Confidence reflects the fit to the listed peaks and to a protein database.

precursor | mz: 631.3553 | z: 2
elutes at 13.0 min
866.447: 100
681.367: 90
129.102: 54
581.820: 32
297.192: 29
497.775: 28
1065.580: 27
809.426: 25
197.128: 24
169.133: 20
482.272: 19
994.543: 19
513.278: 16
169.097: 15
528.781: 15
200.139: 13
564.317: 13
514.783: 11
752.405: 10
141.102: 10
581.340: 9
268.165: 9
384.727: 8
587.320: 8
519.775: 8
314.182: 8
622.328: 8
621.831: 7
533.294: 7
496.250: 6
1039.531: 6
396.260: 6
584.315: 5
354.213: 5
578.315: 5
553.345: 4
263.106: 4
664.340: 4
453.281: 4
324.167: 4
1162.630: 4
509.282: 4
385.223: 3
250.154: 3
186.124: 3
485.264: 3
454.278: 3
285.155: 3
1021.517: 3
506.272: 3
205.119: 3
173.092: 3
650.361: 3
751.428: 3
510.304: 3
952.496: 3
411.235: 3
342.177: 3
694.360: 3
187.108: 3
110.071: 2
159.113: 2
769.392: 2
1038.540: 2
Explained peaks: [(141.102, "int(PA-CO)"), (169.097, "int(PA)"), (169.133, "a2"), (173.092, "y2"), (186.124, "int(KG)"), (197.128, "b2"), (200.139, "int(AK)"), (250.154, "b3-H2O"), (268.165, "b3"), (297.192, "int(PAK)"), (314.182, "int(AKGG)"), (354.213, "int(PAKG)"), (396.260, "b4"), (411.235, "int(PAKGG)"), (453.281, "b5"), (482.272, "int(PAKGGA)"), (496.250, "y5-NH3"), (497.775, "y11++"), (509.282, "int(PAPSR)"), (510.304, "b6"), (513.278, "y5"), (533.294, "y12++"), (553.345, "a7"), (564.317, "b7-NH3"), (581.340, "b7"), (581.820, "y13++"), (584.315, "y6"), (664.340, "y7-NH3"), (681.367, "y7"), (752.405, "y8"), (809.426, "y9"), (866.447, "y10"), (994.543, "y11"), (1065.580, "y12"), (1162.630, "y13")]
Ranked matches:
- VPAKGGAPAPSRGP | near certain, 99%
Monoisotopic mass: 1260.6939 Da
Error: +1.7 ppm
Share of listed intensity explained: 76%
Bond coverage: 10 of 13
From protein: Disintegrin and metalloproteinase domain-containing protein 8 (ADAM8, P78325)
Protein positions: 710-723
Species: Homo sapiens
Order taken from the database: P10-R12, G13-P14

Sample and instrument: The sample was taken from Homo sapiens. Sample conditions: strain: EBV-transformed B-lymphoblastoid cell line; material: cells; medium: RPMI with 10% fetal calf serum; extract: HLA-DQ bound peptides, anti-DQ affinity purification and acid elution; method: nano-LC C18, Q Exactive data-dependent acquisition, positive mode. The fragmentation method was HCD.